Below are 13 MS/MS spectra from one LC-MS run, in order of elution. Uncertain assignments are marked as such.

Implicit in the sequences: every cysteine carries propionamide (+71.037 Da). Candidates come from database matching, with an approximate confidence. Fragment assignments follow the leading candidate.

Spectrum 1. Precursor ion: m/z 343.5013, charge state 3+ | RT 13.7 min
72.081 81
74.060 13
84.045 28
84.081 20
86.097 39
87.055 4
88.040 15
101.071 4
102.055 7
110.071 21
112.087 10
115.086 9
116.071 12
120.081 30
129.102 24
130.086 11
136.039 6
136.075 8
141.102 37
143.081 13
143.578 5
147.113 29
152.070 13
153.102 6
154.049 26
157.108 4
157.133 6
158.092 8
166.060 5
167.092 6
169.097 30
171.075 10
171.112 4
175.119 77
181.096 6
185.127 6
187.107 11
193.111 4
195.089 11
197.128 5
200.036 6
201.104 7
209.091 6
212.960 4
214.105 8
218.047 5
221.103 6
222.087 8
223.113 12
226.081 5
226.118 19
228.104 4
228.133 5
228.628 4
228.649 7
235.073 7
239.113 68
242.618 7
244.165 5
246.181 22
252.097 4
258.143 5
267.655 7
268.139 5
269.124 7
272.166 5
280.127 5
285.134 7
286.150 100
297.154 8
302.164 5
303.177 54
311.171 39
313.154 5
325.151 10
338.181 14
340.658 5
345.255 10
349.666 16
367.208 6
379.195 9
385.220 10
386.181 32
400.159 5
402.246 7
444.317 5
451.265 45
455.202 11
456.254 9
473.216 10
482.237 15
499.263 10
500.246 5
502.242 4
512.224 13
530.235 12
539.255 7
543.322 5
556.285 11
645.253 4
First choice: unknown

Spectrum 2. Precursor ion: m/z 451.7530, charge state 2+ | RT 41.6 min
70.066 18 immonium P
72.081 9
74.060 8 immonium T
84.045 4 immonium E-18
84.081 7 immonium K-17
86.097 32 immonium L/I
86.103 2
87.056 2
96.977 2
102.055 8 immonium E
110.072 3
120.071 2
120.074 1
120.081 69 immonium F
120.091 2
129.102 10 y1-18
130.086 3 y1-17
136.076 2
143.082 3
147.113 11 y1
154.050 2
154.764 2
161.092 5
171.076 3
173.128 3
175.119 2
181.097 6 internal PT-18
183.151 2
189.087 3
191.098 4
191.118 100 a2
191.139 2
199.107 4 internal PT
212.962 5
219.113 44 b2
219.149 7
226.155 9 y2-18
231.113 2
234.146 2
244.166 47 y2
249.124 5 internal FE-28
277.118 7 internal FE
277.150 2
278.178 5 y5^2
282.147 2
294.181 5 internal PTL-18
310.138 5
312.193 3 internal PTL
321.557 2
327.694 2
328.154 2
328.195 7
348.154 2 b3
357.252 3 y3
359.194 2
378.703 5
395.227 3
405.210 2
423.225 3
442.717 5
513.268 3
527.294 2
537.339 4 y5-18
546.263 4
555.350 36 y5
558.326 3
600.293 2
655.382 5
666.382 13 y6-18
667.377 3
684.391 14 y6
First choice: AFEPTLPK
Confidence in the match: 95%
Calculated mass: 901.4909 Da
Matched intensity: 78%
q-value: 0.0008
Peptide ends: one end was not made by the enzyme

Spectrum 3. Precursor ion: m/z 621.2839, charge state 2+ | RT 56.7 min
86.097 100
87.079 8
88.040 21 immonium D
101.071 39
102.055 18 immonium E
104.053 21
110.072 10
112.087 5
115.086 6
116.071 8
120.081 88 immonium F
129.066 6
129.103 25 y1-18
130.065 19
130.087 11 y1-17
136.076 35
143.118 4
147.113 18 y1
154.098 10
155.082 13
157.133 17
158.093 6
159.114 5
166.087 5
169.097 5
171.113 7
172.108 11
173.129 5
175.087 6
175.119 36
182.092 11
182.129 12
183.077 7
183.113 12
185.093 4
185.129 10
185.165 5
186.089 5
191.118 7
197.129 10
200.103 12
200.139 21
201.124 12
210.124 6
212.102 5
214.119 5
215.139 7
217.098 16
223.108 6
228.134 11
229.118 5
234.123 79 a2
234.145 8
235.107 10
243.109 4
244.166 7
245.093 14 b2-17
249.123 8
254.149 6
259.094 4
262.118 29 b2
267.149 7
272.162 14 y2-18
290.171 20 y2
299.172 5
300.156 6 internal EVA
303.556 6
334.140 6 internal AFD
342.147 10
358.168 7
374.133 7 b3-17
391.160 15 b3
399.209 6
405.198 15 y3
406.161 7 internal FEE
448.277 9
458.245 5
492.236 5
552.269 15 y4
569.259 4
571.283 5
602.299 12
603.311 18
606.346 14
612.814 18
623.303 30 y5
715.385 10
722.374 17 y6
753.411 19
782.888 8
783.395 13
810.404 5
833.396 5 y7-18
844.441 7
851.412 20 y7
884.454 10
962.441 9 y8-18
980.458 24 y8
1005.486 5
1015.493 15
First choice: NFEEVAFDE[Methyl]K
Confidence in the match: 90%
Calculated mass: 1240.5612 Da
Matched intensity: 38%
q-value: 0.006
Taxon: Bos taurus

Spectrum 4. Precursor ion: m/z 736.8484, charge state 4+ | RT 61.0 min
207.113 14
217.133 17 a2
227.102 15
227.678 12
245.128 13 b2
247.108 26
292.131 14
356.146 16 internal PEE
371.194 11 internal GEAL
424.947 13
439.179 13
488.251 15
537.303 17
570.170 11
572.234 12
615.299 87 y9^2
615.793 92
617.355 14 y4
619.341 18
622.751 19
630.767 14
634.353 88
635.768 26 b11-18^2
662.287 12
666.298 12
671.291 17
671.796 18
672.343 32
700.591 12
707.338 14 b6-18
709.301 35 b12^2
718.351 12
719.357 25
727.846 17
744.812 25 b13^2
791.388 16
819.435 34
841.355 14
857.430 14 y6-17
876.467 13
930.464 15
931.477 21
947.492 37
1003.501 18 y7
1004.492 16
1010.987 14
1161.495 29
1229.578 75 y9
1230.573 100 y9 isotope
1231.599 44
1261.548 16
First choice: FPTLEHCCTGGEALLPEEQEQWKR isolated at M+1
Confidence in the match: 50%
Alternative assignments: FPTLEHCCTGGEALLPEEQ[Deamidated]EQWKR, 35%
The extra dalton could be deamidation or an isotope peak.
Taxon: Bos taurus

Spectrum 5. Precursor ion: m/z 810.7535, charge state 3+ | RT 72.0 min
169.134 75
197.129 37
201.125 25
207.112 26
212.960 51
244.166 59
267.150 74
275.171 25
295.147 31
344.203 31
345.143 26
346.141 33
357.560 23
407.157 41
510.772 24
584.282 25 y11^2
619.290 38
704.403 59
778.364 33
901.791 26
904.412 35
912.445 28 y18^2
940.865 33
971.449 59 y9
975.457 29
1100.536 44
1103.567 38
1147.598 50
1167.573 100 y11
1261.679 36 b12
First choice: TKIVYSAPRSTGPVTSTGTAYDR isolated at M+2
Confidence in the match: 40%

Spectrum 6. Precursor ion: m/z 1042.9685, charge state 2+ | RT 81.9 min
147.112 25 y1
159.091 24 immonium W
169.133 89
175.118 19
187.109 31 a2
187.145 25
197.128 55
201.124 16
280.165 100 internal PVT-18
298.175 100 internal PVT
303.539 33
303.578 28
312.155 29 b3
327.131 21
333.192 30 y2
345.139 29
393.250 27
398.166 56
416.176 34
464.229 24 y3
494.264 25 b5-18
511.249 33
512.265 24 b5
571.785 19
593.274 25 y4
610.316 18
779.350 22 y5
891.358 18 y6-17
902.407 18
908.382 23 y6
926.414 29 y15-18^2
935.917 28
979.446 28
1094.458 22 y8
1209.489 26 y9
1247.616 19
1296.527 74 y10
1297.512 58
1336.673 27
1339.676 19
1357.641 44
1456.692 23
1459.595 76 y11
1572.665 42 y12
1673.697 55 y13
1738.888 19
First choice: DVPVTLYSDADEWEMWK isolated at M+1
Confidence in the match: 99%
Calculated mass: 2082.9245 Da
Matched intensity: 51%
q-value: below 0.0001
Taxon: Bos taurus

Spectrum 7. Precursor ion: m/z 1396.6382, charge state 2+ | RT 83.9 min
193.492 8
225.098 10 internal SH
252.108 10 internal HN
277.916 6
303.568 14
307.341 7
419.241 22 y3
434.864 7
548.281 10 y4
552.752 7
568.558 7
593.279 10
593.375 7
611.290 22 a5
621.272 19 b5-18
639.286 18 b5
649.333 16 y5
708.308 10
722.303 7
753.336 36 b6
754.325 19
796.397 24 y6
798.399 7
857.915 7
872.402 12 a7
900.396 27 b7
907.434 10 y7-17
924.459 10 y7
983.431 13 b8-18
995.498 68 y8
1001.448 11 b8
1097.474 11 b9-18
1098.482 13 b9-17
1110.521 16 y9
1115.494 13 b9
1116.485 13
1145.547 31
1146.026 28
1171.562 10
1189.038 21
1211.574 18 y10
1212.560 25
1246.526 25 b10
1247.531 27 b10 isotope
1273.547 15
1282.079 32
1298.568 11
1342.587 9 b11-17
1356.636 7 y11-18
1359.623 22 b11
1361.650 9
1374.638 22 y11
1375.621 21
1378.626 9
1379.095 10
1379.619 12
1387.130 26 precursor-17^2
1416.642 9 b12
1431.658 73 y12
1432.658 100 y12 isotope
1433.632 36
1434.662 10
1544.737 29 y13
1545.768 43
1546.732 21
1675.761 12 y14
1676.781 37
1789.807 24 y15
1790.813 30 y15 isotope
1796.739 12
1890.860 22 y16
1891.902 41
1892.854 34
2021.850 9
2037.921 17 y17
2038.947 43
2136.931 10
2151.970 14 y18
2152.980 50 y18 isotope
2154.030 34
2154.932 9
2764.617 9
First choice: LDWSHNFTNMLGYTDAQFTELMR isolated at M+2
Confidence in the match: 99%
Calculated mass: 2789.2578 Da
Matched intensity: 56%
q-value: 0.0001
Taxon: Bos taurus

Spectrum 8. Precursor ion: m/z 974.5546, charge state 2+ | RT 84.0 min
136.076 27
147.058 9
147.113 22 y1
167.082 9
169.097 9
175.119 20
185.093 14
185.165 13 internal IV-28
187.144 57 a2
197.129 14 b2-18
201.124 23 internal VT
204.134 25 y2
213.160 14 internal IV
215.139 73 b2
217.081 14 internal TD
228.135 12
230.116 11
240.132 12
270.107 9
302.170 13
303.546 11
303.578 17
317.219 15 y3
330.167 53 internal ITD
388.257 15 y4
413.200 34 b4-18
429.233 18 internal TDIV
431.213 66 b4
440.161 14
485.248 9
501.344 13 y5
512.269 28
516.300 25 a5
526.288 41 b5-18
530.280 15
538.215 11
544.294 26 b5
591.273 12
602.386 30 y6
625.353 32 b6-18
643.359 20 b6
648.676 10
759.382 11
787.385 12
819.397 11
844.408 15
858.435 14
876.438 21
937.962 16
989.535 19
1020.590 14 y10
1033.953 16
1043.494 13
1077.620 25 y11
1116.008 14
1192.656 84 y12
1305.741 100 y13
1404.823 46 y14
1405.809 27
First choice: TITDIVLN[Deamidated]GTAFVTLAIGK
Confidence in the match: 98%
Calculated mass: 1947.0928 Da
Matched intensity: 66%
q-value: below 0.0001
Taxon: Bos taurus

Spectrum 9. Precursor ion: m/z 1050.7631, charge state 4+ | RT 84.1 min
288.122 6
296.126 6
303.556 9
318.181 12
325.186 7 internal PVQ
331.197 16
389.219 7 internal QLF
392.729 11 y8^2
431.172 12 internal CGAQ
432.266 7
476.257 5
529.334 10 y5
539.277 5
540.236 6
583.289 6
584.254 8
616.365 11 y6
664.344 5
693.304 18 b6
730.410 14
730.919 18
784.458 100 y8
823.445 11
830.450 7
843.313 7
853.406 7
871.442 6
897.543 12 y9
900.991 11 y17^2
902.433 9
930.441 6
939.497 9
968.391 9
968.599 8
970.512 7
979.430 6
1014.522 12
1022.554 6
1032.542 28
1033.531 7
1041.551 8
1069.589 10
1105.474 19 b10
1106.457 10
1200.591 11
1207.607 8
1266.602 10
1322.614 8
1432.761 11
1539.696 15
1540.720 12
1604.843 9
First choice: YVCGAQPEGEPQDGWPVQAWQLFVNEETAIPASPSVVK isolated at M+2
Confidence in the match: 55%

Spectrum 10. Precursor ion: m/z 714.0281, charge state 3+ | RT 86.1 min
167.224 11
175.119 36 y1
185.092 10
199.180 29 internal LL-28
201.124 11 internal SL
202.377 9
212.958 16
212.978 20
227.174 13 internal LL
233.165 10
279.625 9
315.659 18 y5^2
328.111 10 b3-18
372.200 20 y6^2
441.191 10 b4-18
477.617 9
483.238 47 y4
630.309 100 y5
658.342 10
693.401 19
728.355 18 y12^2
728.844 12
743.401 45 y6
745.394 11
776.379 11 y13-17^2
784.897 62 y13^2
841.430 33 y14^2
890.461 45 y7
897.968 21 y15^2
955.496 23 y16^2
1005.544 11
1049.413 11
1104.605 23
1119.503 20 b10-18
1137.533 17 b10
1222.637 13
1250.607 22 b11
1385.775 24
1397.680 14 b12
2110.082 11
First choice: ETDLLLDDSLLFLFGNHR with a sodium ion in place of a proton (+21.982 Da) (unlocalised)
Confidence in the match: 90%
Taxon: Bos taurus

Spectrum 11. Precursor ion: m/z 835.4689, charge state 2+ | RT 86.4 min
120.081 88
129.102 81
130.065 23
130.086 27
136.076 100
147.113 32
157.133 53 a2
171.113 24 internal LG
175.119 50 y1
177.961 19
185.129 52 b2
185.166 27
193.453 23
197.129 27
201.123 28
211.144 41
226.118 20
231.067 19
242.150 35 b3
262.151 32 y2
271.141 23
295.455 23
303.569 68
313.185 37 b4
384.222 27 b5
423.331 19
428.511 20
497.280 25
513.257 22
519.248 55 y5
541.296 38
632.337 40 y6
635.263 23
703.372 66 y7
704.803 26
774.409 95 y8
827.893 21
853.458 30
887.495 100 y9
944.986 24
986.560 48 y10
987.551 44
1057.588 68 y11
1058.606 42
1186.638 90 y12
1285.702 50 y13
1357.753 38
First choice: ALGAAVEAVLAALGAESR isolated at M+1
Confidence in the match: 99%
Calculated mass: 1667.9206 Da
Matched intensity: 47%
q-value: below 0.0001
Taxon: Bos taurus

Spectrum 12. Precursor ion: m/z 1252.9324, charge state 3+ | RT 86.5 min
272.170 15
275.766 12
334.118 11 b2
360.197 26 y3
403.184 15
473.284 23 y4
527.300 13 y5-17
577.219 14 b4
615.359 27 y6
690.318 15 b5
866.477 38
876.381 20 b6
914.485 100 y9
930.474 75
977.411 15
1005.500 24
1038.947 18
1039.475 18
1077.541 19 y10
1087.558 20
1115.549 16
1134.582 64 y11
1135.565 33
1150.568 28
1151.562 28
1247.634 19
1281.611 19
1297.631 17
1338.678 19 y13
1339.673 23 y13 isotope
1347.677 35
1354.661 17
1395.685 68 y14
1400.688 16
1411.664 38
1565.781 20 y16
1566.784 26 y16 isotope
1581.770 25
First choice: M[Oxidation]WGWLWTEAGAQSELENALGIGGFGYPAMAAINAR isolated at M+2
Confidence in the match: 70%
Alternative assignments: MW[Oxidation]GWLWTEAGAQSELENALGIGGFGYPAMAAINAR isolated at M+2, 15%
Localization is not certain.
Taxon: Bos taurus

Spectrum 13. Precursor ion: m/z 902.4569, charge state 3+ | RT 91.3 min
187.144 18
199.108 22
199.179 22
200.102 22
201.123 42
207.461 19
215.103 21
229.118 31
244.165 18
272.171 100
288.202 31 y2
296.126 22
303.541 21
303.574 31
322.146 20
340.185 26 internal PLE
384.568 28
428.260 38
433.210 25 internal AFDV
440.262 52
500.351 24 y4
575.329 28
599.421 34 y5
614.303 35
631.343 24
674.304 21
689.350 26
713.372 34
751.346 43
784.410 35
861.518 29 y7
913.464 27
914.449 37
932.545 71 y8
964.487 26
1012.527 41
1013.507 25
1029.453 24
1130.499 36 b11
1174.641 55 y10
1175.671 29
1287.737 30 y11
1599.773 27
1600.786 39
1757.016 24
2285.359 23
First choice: ESGPLESEAMVMGVLNQAFDVLVLR isolated at M+1
Confidence in the match: 90%
Calculated mass: 2703.3612 Da
Matched intensity: 25%
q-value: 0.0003
Taxon: Bos taurus

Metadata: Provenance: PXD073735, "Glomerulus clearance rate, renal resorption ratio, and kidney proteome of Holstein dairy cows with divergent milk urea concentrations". The sample under study is from Bos taurus. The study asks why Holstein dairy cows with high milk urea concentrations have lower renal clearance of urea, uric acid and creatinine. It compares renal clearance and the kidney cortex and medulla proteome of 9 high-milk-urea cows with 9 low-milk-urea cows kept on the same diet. Conditions of this sample: strain: German Holstein; material: kidney cortex and medulla; medium: total mixed ration, 15% crude protein. Enzyme used for proteolysis: trypsin. The mass spectrometer used for acquisition was Q Exactive HF.